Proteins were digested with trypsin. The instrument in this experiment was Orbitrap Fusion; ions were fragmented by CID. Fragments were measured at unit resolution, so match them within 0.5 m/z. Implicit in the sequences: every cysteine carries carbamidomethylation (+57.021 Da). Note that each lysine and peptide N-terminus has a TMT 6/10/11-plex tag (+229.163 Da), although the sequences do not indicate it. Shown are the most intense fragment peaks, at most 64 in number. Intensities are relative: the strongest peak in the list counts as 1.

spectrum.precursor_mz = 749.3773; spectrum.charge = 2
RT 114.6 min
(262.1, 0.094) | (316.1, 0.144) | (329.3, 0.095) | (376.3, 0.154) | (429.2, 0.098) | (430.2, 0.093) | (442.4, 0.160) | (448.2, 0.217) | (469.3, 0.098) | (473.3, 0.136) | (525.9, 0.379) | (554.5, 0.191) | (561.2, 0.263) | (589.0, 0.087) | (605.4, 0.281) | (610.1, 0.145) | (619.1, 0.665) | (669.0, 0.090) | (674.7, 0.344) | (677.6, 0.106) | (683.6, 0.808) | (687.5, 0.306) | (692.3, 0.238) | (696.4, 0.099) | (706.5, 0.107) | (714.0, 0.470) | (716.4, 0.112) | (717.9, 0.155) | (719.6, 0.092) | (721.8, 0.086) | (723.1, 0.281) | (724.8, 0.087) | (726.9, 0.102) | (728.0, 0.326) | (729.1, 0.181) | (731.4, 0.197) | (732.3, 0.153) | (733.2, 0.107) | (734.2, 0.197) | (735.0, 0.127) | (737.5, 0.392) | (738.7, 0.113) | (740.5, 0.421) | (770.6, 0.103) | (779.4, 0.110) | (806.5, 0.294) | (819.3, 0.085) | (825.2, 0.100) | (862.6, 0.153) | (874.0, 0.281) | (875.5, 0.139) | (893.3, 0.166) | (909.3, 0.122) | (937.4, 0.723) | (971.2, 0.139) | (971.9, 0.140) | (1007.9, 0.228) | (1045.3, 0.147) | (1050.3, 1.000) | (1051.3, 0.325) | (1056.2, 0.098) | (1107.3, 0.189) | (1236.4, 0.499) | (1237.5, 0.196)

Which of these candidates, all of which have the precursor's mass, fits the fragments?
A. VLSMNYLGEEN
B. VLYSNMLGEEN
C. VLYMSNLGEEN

B, that is, VLYSNMLGEEN.

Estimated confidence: 99%
Assignments: 262.1 -> y2, 448.2 -> y4, 561.2 -> y5, 893.3 -> y8, 329.3 -> b1, 442.4 -> b2, 605.4 -> b3, 937.4 -> b6, 1236.4 -> b9, 692.3 -> y6 or b4, 806.5 -> b5 or y7, 740.5 -> parent-H2O(2+), 1237.5 -> b9 iso1